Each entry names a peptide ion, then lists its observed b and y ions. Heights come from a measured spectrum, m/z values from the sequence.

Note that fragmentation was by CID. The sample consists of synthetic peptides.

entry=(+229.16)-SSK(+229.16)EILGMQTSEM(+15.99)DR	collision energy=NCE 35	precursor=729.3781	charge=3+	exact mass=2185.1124
m/e	norm. int.	ion
445.771	833	b4^2
502.313	666	b5^2
558.855	999	b6^2
587.366	333	b7^2
653.256	500	y5
716.915	500	b9^2
754.304	166	y6
767.439	166	b10^2
875.477	500	b12^2
1006.508	999	b14^2
1070.424	166	y9
//

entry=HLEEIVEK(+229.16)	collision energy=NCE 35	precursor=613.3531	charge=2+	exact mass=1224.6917
m/e	norm. int.	ion
251.150	500	b2
376.276	500	y1
380.193	125	b3
425.719	62	b7^2
505.318	687	y2
509.235	250	b4
544.824	62	y7^2
622.320	312	b5
717.471	375	y4
721.388	437	b6
846.513	375	y5
850.430	375	b7
975.556	999	y6
1088.640	125	y7
//

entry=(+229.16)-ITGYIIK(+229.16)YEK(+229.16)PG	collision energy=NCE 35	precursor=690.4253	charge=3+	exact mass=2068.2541
m/e	norm. int.	ion
330.200	25	y4^2
343.254	250	b1
444.302	100	b2
501.323	125	b3
530.350	350	y3
590.361	350	y6^2
624.410	999	b7^2
646.903	425	y7^2
659.393	450	y4
664.387	300	b4
703.445	100	y8^2
705.942	150	b8^2
770.463	949	b9^2
777.471	450	b5
784.976	125	y9^2
813.487	325	y10^2
822.456	400	y5
864.011	775	y11^2
890.555	150	b6
949.092	275	b10^2
1179.714	75	y6
1247.813	25	b7
1292.798	25	y7
1539.919	25	b9
//

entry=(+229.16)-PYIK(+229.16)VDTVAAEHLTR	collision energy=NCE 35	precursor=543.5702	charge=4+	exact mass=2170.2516
m/e	norm. int.	ion
175.119	60	y1
176.108	20	y4^3
263.658	270	y4^2
276.167	140	y2
299.503	10	y8^3
328.180	60	y5^2
363.698	90	y6^2
371.528	30	y10^3
389.251	330	y3
399.217	250	y7^2
448.751	40	y8^2
480.818	679	b4^2
490.286	120	b2
499.275	310	y9^2
523.637	70	y12^3
526.310	599	y4
530.352	270	b5^2
556.788	30	y10^2
561.331	10	y13^3
587.865	839	b6^2
595.010	410	b12^3
603.370	50	b3
606.323	30	y11^2
632.705	200	b13^3
638.389	999	b7^2
655.352	360	y5
666.387	260	b14^3
687.924	959	b8^2
723.442	859	b9^2
726.389	420	y6
758.961	519	b10^2
784.952	20	y12^2
797.426	420	y7
823.482	639	b11^2
896.495	30	y8
997.543	20	y9
1112.569	20	y10
//

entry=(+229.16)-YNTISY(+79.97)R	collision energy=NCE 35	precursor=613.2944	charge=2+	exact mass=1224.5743
m/e	norm. int.	ion
175.119	100	y1
360.160	10	y5^2
393.234	450	b1
418.149	120	y2
505.181	340	y3
507.276	360	b2
608.324	70	b3
618.265	80	y4
719.312	320	y5
721.408	999	b4
808.440	480	b5
833.355	629	y6
1051.470	470	b6
//

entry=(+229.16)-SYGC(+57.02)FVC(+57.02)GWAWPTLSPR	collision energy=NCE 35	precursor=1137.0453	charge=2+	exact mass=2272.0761
m/e	norm. int.	ion
317.202	34	b1
359.204	90	y3
464.256	11	y8^2
472.288	45	y4
480.266	123	b2
537.287	101	b3
557.296	67	y9^2
573.336	157	y5
585.806	34	y10^2
665.822	11	y11^2
670.388	999	y6
697.318	326	b4
715.356	34	y12^2
788.890	90	y13^2
844.386	651	b5
856.468	651	y7
868.905	11	y14^2
897.416	34	y15^2
927.505	539	y8
943.455	618	b6
978.948	45	y16^2
1103.485	337	b7
1113.584	213	y9
1160.507	213	b8
1170.605	517	y10
1330.636	876	y11
1346.586	460	b9
1417.623	898	b10
1429.704	348	y12
1576.773	382	y13
1603.702	741	b11
1700.755	22	b12
1736.804	101	y14
1793.825	247	y15
1801.803	67	b13
1914.887	67	b14
1956.888	123	y16
//

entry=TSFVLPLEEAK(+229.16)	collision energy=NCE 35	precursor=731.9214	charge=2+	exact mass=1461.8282
m/e	norm. int.	ion
336.155	40	b3
376.276	140	y1
435.224	90	b4
447.313	60	y2
458.271	90	y6^2
514.813	70	y7^2
548.308	190	b5
564.347	10	y8^2
576.355	80	y3
637.882	60	y9^2
645.361	10	b6
681.398	40	y10^2
705.398	80	y4
758.445	30	b7
818.482	30	y5
887.487	30	b8
915.535	999	y6
1016.530	30	b9
1028.619	160	y7
1087.567	60	b10
1127.687	30	y8
//

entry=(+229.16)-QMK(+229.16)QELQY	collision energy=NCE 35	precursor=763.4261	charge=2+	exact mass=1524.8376
m/e	norm. int.	ion
358.229	40	b1
423.224	30	y3
487.797	60	b4^2
489.269	30	b2
552.266	460	y4
608.860	370	b6^2
672.889	999	b7^2
846.527	30	b3
974.586	20	b4
1037.583	40	y6
1103.628	40	b5
1168.623	70	y7
1216.712	50	b6
//

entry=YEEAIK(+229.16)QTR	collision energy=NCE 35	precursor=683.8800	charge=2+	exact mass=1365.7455
m/e	norm. int.	ion
276.167	30	y2
293.113	90	b2
381.245	40	y4^2
404.225	50	y3
422.156	50	b3
437.787	40	y5^2
473.306	639	y6^2
493.193	80	b4
537.827	999	y7^2
596.824	20	b8^2
602.348	130	y8^2
606.277	40	b5
761.483	140	y4
874.567	60	y5
945.604	60	y6
963.535	140	b6
1074.647	70	y7
1091.593	70	b7
1192.641	110	b8
//

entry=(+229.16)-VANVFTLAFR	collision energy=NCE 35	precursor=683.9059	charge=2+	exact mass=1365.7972
m/e	norm. int.	ion
322.187	60	y2
329.239	320	b1
393.224	60	y3
400.276	180	b2
506.309	60	y4
514.319	310	b3
607.356	80	y5
613.387	450	b4
754.425	320	y6
760.456	290	b5
853.493	160	y7
861.503	430	b6
967.536	380	y8
974.587	250	b7
1038.573	999	y9
1045.624	350	b8
1192.693	170	b9
//

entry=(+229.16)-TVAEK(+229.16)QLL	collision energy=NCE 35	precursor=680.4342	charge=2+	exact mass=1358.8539
m/e	norm. int.	ion
331.218	190	b1
430.286	130	b2
494.316	150	b5^2
501.323	100	b3
515.329	10	y7^2
558.345	999	b6^2
614.887	999	b7^2
630.366	200	b4
730.502	210	y4
859.545	100	y5
930.582	230	y6
987.624	20	b5
1029.651	160	y7
//